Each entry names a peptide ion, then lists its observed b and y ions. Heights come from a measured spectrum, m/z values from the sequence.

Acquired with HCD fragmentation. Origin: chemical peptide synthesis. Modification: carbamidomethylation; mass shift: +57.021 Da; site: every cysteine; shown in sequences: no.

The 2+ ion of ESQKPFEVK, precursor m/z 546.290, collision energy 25
619.345 (10000) [y5+]
246.181 (9541) [y2+]
846.399 (5308) [b7+]
481.769 (4304) [y8++]
147.113 (3857) [y1+]
747.440 (2837) [y6+]
945.468 (2549) [b8+]
473.235 (1379) [b4+]
473.237 (1379) [b8++]
438.253 (1207) [y7++]
875.499 (996) [y7+]
345.140 (681) [b3+]
522.292 (518) [y4+]
217.082 (508) [b2+]
375.224 (355) [y3+]
717.357 (151) [b6+]
423.703 (112) [b7++]

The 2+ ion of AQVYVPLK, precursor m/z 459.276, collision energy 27
718.450 (10000) [y6+]
200.103 (8711) [b2+]
357.250 (8267) [y3+]
619.381 (3740) [y5+]
147.113 (1693) [y1+]
299.171 (1248) [b3+]
456.318 (1115) [y4+]
423.758 (391) [y7++]
260.197 (283) [y2+]

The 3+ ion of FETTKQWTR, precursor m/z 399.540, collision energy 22
460.751 (10000) [y7++]
525.272 (3938) [y8++]
277.118 (1805) [b2+]
590.305 (1022) [y4+]
462.246 (992) [y3+]
410.227 (885) [y6++]
359.703 (794) [y5++]
718.399 (455) [y5+]
276.167 (317) [y2+]
175.119 (156) [y1+]
295.656 (110) [y4++]
378.166 (100) [b3+]
819.447 (97) [y6+]
304.158 (44) [b5++]
231.627 (42) [y3++]
607.309 (41) [b5+]
479.214 (28) [b4+]
735.367 (27) [b6+]
368.187 (20) [b6++]

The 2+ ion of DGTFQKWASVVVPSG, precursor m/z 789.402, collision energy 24
260.124 (10000) [y3+]
1318.679 (4187) [b12+]
610.309 (1531) [b11++]
1219.611 (1401) [b11+]
359.193 (1111) [y4+]
1120.542 (975) [b10+]
560.775 (689) [b10++]
1021.474 (366) [b9+]
659.843 (304) [b12++]
934.442 (286) [b8+]
863.405 (198) [b7+]
549.230 (174) [b5+]
511.241 (157) [b9++]
163.071 (157) [y2+]
751.886 (102) [b14++]
677.325 (95) [b6+]
458.261 (82) [y5+]

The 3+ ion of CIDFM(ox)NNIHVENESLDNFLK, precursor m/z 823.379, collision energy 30
274.122 (10000) [b2+]
1098.007 (9790) [y18++]
389.149 (8901) [b3+]
1208.579 (5503) [y10+]
521.308 (4412) [y4+]
1307.648 (3545) [y11+]
147.113 (3455) [y1+]
260.197 (3250) [y2+]
836.451 (3235) [y7+]
1444.707 (3176) [y12+]
966.960 (3162) [y16++]
1040.494 (3059) [y17++]
1079.537 (2837) [y9+]
893.442 (2600) [y15++]
722.857 (2546) [y12++]
407.265 (2004) [y3+]
636.335 (1759) [y5+]
965.494 (854) [y8+]
536.217 (734) [b4+]
749.419 (654) [y6+]

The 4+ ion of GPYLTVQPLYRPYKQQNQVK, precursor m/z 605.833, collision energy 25
831.460 (10000) [y13++]
664.034 (6064) [y16+++]
701.729 (4170) [y17+++]
318.145 (4087) [b3+]
756.083 (2681) [y18+++]
155.081 (2546) [b2+]
895.489 (2090) [y14++]
554.642 (1647) [y13+++]
431.229 (1320) [b4+]
630.351 (1188) [y15+++]
597.328 (1105) [y14+++]
995.547 (938) [y16++]
945.023 (861) [y15++]
532.277 (764) [b5+]
726.391 (433) [y11++]
631.345 (421) [b6+]
602.330 (305) [b15+++]
759.404 (292) [b7+]
378.208 (235) [y9+++]
147.113 (188) [y1+]
644.856 (182) [b11++]
644.860 (182) [y10++]
782.933 (180) [y12++]
744.400 (170) [y6+]
372.704 (115) [y6++]
616.341 (107) [y5+]
1052.089 (76) [y17++]
1132.604 (59) [b10+]
1132.611 (59) [y9+]

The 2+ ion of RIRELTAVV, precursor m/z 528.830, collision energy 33
470.290 (10000) [b8++]
420.756 (9277) [b7++]
217.155 (3064) [y2+]
385.238 (2761) [b6++]
278.172 (2559) [b4++]
118.086 (1931) [y1+]
840.505 (1770) [b7+]
900.551 (977) [y8+]
426.294 (944) [b3+]
334.714 (790) [b5++]
555.336 (441) [b4+]
787.467 (422) [y7+]
939.573 (422) [b8+]
389.239 (253) [y4+]

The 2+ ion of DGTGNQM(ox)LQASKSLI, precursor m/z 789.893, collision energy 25
667.804 (10000) [b13++]
724.346 (8149) [b14++]
618.382 (7280) [y6+]
547.345 (6616) [y5+]
460.313 (4011) [y4+]
746.441 (3767) [y7+]
961.404 (3638) [b9+]
1032.442 (3608) [b10+]
859.525 (3013) [y8+]
1006.560 (2676) [y9+]
245.186 (2554) [y2+]
833.346 (2332) [b8+]
1119.474 (2091) [b11+]
720.262 (1740) [b7+]
332.218 (1536) [y3+]
624.288 (1523) [b12++]
653.345 (1459) [y12++]
573.226 (1455) [b6+]
1334.600 (1425) [b13+]
1134.619 (1354) [y10+]
445.168 (1350) [b5+]
703.869 (1326) [y13++]
1247.568 (1169) [b12+]
274.103 (1047) [b3+]
1305.683 (855) [y12+]
132.102 (659) [y1+]
732.380 (657) [y14++]
331.125 (419) [b4+]
567.813 (188) [y10++]
1447.685 (171) [b14+]

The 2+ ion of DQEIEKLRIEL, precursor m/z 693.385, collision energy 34
900.551 (10000) [y7+]
244.093 (9180) [b2+]
373.135 (7432) [b3+]
1013.635 (5684) [y8+]
771.509 (4756) [y6+]
1142.678 (3889) [y9+]
643.414 (3472) [y5+]
530.330 (2759) [y4+]
627.838 (1792) [b10++]
506.775 (1711) [b8++]
571.843 (1105) [y9++]
635.872 (970) [y10++]
486.219 (873) [b4+]
507.321 (529) [y8++]
1012.542 (490) [b8+]
450.779 (309) [y7++]
132.102 (309) [y1+]
856.441 (290) [b7+]
386.258 (237) [y6++]
372.182 (199) [b6++]
615.262 (180) [b5+]
374.229 (151) [y3+]
261.145 (150) [y2+]

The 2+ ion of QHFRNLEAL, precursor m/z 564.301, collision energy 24
498.754 (10000) [b8++]
463.236 (6328) [b7++]
203.139 (5767) [y2+]
862.478 (5293) [y7+]
925.464 (2927) [b7+]
132.102 (2455) [y1+]
500.272 (2072) [y8++]
266.125 (1658) [b2+]
715.410 (1411) [y6+]
796.421 (1227) [b6+]
996.501 (867) [b8+]
332.182 (834) [y3+]
398.714 (536) [b6++]
413.193 (386) [b3+]
569.294 (360) [b4+]

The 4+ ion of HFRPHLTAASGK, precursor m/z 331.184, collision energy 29
338.177 (10000) [b5++]
291.166 (9609) [y3+]
445.243 (4939) [b7++]
394.719 (4731) [b6++]
204.134 (4270) [y2+]
147.113 (3774) [y1+]
362.203 (3594) [y4+]
480.762 (3394) [b8++]
675.347 (2395) [b5+]
433.241 (1853) [y5+]
297.165 (925) [b7+++]
538.288 (795) [b4+]
285.135 (592) [b2+]
441.236 (526) [b3+]
441.246 (526) [y9++]
516.280 (463) [b9++]
534.288 (438) [y6+]
146.087 (347) [y3++]
263.482 (276) [b6+++]
225.787 (247) [b5+++]
320.844 (190) [b8+++]
181.605 (187) [y4++]
221.121 (179) [b3++]
269.648 (97) [b4++]

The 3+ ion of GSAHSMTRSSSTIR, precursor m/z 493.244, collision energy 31
563.288 (10000) [y10++]
631.817 (5146) [y11++]
667.336 (1854) [y12++]
519.772 (1721) [y9++]
175.119 (1322) [y1+]
353.157 (666) [b4+]
650.347 (649) [y6+]
454.251 (619) [y8++]
145.061 (417) [b2+]
595.765 (331) [b12++]
440.189 (282) [b5+]
476.283 (223) [y4+]
652.307 (177) [b13++]
414.693 (157) [b8++]
389.251 (124) [y3+]
403.728 (105) [y7++]

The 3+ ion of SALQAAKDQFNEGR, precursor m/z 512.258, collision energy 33
568.278 (10000) [y10++]
865.380 (8037) [y7+]
497.241 (5249) [y8++]
750.353 (4297) [y6+]
622.294 (4038) [y5+]
532.760 (3867) [y9++]
159.076 (3745) [b2+]
632.307 (3616) [y11++]
475.226 (3560) [y4+]
688.849 (2800) [y12++]
232.140 (2700) [y2+]
993.475 (1989) [y8+]
1064.512 (1742) [y9+]
272.160 (1511) [b3+]
361.183 (1359) [y3+]
1135.549 (1245) [y10+]
175.119 (607) [y1+]
400.219 (305) [b4+]
913.474 (226) [b9+]
785.415 (221) [b8+]
724.368 (216) [y13++]
471.256 (214) [b5+]
680.828 (80) [b13++]
311.651 (67) [y5++]

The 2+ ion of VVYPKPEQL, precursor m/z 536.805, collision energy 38
486.256 (10000) [y4+]
199.144 (6084) [b2+]
711.404 (4932) [y6+]
874.467 (3308) [y7+]
614.351 (2487) [y5+]
260.160 (2383) [y2+]
132.102 (939) [y1+]
356.205 (676) [y6++]